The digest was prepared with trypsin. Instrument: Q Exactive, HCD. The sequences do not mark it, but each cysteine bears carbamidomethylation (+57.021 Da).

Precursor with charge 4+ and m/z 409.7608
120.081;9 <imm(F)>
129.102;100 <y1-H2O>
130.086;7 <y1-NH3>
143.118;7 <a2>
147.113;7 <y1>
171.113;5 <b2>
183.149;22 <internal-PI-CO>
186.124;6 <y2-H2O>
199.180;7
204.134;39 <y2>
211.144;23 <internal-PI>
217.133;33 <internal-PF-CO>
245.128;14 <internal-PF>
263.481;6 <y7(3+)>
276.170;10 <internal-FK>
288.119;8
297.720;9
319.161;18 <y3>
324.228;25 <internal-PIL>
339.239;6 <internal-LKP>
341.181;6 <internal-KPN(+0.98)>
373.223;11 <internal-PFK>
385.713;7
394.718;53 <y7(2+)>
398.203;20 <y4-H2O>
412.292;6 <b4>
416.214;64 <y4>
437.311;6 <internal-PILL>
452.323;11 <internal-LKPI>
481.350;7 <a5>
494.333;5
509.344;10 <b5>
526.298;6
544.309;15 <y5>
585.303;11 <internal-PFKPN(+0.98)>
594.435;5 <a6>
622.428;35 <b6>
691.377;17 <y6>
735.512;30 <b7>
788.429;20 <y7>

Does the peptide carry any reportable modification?
Yes, deamidation on N13.

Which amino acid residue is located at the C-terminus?
That is lysine (K).

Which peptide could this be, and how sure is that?
LGLKPILLPFKPN(+0.98)GK, probability 0.99